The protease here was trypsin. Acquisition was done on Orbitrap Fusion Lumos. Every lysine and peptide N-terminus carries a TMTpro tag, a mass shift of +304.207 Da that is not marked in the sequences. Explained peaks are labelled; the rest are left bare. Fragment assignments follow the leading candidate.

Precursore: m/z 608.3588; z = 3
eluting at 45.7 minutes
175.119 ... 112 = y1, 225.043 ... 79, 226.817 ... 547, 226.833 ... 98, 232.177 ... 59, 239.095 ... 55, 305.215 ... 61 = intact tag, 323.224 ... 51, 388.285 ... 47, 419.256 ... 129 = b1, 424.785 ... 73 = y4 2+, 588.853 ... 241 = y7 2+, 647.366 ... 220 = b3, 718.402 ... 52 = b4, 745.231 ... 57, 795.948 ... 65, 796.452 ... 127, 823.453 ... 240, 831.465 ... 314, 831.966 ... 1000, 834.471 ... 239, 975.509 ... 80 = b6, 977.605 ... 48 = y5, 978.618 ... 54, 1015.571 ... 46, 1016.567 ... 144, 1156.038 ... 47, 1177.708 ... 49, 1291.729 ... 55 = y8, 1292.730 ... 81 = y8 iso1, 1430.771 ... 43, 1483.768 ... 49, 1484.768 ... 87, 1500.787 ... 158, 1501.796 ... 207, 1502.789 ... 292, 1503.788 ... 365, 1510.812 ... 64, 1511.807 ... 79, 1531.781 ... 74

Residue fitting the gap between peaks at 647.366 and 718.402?
The residue matching the gap of 71.036 is alanine (A), residue mass 71.037.

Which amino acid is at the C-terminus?
Arginine, symbol R.

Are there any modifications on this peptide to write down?
Nope.

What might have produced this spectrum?
NIDAQEIQKR (secure)